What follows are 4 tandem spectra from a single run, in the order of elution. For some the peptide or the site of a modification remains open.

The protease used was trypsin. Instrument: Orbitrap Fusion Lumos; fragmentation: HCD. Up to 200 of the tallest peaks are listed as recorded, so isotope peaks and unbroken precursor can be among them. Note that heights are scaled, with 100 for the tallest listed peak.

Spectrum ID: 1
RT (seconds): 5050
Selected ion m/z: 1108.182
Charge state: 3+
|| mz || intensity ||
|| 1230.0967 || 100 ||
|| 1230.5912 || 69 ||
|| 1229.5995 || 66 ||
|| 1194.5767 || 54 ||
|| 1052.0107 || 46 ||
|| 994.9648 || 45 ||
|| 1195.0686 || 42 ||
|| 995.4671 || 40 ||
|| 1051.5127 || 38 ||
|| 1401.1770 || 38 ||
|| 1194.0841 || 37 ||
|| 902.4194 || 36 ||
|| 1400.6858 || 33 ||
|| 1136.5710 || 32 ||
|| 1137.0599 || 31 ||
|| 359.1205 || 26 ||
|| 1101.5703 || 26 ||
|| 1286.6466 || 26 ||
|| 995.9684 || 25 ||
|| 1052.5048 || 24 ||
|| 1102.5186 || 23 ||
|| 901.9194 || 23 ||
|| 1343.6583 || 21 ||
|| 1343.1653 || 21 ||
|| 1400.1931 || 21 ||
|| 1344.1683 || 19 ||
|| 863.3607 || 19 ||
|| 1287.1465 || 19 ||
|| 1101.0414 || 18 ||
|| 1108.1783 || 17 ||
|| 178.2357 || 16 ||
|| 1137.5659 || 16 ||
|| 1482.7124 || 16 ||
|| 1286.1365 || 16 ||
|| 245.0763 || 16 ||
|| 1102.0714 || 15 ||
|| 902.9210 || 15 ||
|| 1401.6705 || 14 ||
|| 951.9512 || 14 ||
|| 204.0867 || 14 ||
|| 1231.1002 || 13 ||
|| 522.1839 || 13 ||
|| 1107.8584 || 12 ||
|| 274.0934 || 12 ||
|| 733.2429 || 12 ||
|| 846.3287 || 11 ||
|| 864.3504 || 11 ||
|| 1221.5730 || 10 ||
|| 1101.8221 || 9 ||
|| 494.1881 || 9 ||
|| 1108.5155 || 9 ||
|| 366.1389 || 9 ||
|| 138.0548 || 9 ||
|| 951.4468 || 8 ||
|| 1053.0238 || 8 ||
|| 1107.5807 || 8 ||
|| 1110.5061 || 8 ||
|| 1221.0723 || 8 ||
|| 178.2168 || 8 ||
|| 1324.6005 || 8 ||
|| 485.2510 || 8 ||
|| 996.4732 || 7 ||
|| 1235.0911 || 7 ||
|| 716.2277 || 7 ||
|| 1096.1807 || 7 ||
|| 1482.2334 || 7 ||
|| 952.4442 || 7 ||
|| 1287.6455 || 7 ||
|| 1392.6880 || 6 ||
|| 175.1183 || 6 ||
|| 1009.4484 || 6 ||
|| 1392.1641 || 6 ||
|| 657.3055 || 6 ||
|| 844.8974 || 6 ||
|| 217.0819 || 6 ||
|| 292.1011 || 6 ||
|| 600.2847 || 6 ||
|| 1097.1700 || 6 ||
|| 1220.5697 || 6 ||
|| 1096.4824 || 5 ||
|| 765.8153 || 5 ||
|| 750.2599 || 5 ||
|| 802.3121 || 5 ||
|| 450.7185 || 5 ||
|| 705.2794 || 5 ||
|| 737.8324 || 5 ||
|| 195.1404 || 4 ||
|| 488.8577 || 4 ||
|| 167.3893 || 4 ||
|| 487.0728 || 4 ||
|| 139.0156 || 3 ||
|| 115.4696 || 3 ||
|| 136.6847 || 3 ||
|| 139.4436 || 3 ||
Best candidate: DENYNNLADAVISVGGINHDVTSGAHGDYFR selected as M+2
Probability correct: 99%
Backbone bonds with an ion: 21 of 30
Measured neutral mass: 3321.524 Da (M+2 peak)
Order not fixed by the main ion series: D1-E2, I17-H19, D20-V21, S23-H26, Y29-F30
Ion assignments: 175.1183 = y1+, 217.0819 = a2+, 245.0763 = b2+, 359.1205 = b3+, 485.2510 = y3+, 494.1881 = a4+, 522.1839 = b4+, 600.2847 = y4+, 657.3055 = y5+, 733.2429 = b6-NH3+, 750.2599 = b6+, 844.8974 = y15++, 846.3287 = b7-NH3+, 863.3607 = b7+, 901.9194 = y17++, 902.4194 = y17++ isotope, 902.9210 = y17++ 2nd isotope, 951.4468 = y18++, 951.9512 = y18++ isotope, 994.9648 = y19++, 995.4671 = y19++ isotope, 995.9684 = y19++ 2nd isotope, 996.4732 = y19++ 3rd isotope, 1009.4484 = y9+, 1051.5127 = y20++, 1052.0107 = y20++ isotope, 1052.5048 = y20++ 2nd isotope, 1101.0414 = y21++, 1101.8221 = parent-NH3+++, 1110.5061 = y10+, 1136.5710 = y22++, 1194.0841 = y23++, 1194.5767 = y23++ isotope, 1195.0686 = y23++ 2nd isotope, 1220.5697 = y24-H2O++, 1221.0723 = y24-H2O++ isotope, 1221.5730 = y24-H2O++ 2nd isotope, 1229.5995 = y24++, 1230.0967 = y24++ isotope, 1230.5912 = y24++ 2nd isotope, 1231.1002 = y24++ 3rd isotope, 1286.1365 = y25++, 1286.6466 = y25++ isotope, 1287.1465 = y25++ 2nd isotope, 1287.6455 = y25++ 3rd isotope, 1324.6005 = y12+, 1343.1653 = y26++, 1343.6583 = y26++ isotope, 1344.1683 = y26++ 2nd isotope, 1400.1931 = y27++, 1400.6858 = y27++ isotope, 1401.1770 = y27++ 2nd isotope, 1401.6705 = y27++ 3rd isotope

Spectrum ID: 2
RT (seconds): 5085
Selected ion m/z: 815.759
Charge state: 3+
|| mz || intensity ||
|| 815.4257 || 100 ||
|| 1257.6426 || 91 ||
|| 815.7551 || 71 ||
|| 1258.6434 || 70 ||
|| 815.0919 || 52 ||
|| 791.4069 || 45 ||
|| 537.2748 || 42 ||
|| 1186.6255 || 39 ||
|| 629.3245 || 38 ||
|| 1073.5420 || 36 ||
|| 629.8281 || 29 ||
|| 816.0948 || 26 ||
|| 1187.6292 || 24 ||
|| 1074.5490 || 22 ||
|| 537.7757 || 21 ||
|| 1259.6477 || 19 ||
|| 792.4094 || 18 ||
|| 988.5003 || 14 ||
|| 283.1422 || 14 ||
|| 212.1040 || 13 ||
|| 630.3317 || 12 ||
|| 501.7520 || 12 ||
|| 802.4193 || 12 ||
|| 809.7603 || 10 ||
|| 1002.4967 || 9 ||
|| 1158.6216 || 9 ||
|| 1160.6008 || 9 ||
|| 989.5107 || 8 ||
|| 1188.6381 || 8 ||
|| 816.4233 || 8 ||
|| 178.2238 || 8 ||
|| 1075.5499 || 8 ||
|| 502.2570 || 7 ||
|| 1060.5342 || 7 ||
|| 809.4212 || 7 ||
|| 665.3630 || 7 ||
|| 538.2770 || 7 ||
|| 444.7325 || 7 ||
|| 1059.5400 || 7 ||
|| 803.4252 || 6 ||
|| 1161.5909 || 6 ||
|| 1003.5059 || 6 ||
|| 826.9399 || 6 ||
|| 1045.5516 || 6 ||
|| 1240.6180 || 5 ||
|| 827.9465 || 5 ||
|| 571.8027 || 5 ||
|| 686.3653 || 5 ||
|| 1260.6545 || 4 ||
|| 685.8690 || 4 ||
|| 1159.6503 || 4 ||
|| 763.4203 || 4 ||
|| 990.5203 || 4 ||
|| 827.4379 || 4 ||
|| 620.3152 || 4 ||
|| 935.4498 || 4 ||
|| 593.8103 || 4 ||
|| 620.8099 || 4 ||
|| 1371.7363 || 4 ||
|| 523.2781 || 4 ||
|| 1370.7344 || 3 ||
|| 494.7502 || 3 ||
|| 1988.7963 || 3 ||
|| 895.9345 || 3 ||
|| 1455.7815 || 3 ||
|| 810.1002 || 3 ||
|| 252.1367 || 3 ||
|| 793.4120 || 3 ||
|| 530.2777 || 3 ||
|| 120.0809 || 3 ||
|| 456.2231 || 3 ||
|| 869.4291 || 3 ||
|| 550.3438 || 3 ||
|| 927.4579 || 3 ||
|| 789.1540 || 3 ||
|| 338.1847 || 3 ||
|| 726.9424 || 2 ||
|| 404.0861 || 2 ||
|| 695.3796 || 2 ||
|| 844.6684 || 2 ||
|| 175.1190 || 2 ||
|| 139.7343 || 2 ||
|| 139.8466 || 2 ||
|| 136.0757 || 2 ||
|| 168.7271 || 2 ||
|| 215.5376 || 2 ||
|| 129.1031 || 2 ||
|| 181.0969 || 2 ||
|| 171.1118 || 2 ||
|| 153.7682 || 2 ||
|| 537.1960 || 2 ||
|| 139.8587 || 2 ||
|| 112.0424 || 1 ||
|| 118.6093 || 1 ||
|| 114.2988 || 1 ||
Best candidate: ARETYGLPNALPTAWHDLVYR selected as M+2
Probability correct: 99%
Backbone bonds with an ion: 13 of 20
Measured neutral mass: 2444.255 Da (M+2 peak)
Order not fixed by the main ion series: A1-L7, L18-V19
Ion assignments: 136.0757 = Y immonium, 171.1118 = internal GL, 175.1190 = y1+, 212.1040 = internal PN, 283.1422 = internal PNA, 338.1847 = y2+, 444.7325 = b8++, 456.2231 = internal PTAW, 494.7502 = y7++, 501.7520 = b9++, 502.2570 = b9++ isotope, 530.2777 = y8++, 537.2748 = b10++, 537.7757 = b10++ isotope, 538.2770 = b10++ 2nd isotope, 550.3438 = y4+, 571.8027 = y9-H2O++, 593.8103 = b11++, 620.3152 = y10-H2O++, 629.3245 = y10++, 629.8281 = y10++ isotope, 630.3317 = y10++ 2nd isotope, 665.3630 = y5+, 685.8690 = y11++, 686.3653 = y11++ isotope, 791.4069 = b7+, 792.4094 = b7+ isotope, 793.4120 = b7+ 2nd isotope, 802.4193 = y6+, 803.4252 = y6+ isotope, 809.4212 = parent-NH3+++, 809.7603 = parent-NH3+++ isotope, 810.1002 = parent-NH3+++ 2nd isotope, 815.0919 = parent+++, 815.4257 = parent+++ isotope, 815.7551 = parent+++ 2nd isotope, 816.0948 = parent+++ 3rd isotope, 826.9399 = y14++, 827.4379 = y14++ isotope, 827.9465 = y14++ 2nd isotope, 988.5003 = y7+, 989.5107 = y7+ isotope, 990.5203 = y7+ 2nd isotope, 1002.4967 = b9+, 1003.5059 = b9+ isotope, 1045.5516 = a10+, 1059.5400 = y8+, 1060.5342 = y8+ isotope, 1073.5420 = b10+, 1074.5490 = b10+ isotope, 1075.5499 = b10+ 2nd isotope, 1160.6008 = y9+, 1186.6255 = b11+, 1187.6292 = b11+ isotope, 1188.6381 = b11+ 2nd isotope, 1240.6180 = y10-NH3+, 1257.6426 = y10+, 1258.6434 = y10+ isotope, 1259.6477 = y10+ 2nd isotope, 1260.6545 = y10+ 3rd isotope, 1370.7344 = y11+, 1371.7363 = y11+ isotope, 1455.7815 = b14+

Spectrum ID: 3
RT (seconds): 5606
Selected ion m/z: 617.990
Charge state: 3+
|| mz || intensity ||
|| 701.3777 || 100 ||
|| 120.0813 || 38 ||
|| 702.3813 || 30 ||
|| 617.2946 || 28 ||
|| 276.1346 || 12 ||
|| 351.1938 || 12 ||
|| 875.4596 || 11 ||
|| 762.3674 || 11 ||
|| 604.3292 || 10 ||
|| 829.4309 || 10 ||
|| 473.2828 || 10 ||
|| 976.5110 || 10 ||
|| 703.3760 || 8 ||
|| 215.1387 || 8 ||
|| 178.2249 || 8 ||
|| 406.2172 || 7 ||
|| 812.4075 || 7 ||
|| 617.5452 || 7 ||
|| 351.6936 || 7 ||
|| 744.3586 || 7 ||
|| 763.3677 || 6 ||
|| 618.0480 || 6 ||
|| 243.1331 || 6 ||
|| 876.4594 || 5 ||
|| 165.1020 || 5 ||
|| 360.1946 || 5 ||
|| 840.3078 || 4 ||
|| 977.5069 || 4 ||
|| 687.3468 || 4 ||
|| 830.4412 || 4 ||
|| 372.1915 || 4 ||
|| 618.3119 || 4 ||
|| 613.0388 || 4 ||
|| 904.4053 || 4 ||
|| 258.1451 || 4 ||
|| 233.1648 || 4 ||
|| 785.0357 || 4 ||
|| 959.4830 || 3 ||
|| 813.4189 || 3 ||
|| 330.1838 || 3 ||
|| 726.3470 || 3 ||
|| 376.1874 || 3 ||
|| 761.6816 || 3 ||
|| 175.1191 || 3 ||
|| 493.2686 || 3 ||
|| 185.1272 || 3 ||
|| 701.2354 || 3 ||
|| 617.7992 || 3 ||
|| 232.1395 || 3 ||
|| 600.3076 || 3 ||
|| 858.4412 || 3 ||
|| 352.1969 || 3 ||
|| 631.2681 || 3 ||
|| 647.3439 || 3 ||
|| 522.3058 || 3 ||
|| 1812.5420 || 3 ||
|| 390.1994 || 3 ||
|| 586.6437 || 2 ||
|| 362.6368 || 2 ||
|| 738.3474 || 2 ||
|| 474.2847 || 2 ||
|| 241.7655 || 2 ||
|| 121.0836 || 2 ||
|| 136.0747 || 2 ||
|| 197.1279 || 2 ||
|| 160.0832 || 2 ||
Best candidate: ELFLDSGIFQPMLQGR selected as M+1
Probability correct: 99%
Backbone bonds with an ion: 11 of 15
Measured neutral mass: 1850.948 Da (M+1 peak)
Order not fixed by the main ion series: E1-L2, L4-G7
Ion assignments: 120.0813 = F immonium, 121.0836 = F immonium isotope, 175.1191 = y1+, 215.1387 = a2+, 232.1395 = y2+, 243.1331 = b2+, 258.1451 = internal SGI, 276.1346 = internal FQ, 351.1938 = y6++, 351.6936 = y6++ isotope, 352.1969 = y6++ 2nd isotope, 360.1946 = y3+, 372.1915 = b3-H2O+, 376.1874 = internal FLD, 390.1994 = b3+, 473.2828 = y4+, 474.2847 = y4+ isotope, 600.3076 = b5-H2O+, 604.3292 = y5+, 687.3468 = b6-H2O+, 701.3777 = y6+, 702.3813 = y6+ isotope, 744.3586 = b7-H2O+, 762.3674 = b7+, 763.3677 = b7+ isotope, 812.4075 = y7-NH3+, 829.4309 = y7+, 830.4412 = y7+ isotope, 875.4596 = b8+, 876.4594 = b8+ isotope, 959.4830 = y8-NH3+, 976.5110 = y8+, 977.5069 = y8+ isotope

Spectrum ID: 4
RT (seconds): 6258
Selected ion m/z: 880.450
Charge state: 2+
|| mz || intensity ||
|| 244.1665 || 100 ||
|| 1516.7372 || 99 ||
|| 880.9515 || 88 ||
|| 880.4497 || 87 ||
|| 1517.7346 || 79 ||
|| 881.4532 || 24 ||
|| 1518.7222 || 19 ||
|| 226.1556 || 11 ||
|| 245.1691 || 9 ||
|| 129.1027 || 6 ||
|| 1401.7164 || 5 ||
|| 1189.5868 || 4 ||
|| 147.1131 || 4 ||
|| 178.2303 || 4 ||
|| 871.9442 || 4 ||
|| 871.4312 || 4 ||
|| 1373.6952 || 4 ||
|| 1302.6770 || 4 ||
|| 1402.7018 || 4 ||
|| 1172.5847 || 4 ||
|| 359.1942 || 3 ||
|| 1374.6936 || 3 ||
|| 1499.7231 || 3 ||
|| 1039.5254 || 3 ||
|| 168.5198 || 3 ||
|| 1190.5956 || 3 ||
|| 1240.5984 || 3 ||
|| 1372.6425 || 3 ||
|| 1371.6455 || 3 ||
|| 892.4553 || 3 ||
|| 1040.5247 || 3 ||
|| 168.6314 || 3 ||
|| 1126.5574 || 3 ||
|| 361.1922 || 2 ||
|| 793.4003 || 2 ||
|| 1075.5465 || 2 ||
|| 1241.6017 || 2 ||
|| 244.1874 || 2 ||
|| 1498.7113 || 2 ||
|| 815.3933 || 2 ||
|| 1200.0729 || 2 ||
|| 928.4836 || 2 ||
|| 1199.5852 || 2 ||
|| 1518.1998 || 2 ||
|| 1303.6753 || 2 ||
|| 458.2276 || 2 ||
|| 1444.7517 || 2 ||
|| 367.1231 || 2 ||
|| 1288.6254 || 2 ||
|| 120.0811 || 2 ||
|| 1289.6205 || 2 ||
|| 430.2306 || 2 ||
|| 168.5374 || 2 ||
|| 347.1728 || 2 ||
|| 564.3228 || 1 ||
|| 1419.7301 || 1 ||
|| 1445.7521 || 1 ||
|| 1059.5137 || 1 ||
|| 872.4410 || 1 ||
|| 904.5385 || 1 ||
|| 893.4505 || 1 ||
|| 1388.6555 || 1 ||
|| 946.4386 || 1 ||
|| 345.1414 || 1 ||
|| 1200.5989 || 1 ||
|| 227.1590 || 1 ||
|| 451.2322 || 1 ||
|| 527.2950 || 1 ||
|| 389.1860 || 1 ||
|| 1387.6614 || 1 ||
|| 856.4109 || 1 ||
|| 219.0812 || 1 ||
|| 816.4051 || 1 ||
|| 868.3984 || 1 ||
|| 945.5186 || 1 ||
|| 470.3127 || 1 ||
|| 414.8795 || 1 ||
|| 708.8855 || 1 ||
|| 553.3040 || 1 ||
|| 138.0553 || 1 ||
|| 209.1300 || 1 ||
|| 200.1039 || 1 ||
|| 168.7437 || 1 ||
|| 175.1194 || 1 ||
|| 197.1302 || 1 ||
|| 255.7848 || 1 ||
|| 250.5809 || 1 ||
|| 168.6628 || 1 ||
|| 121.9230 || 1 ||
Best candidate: unidentified
Measured neutral mass: 1758.885 Da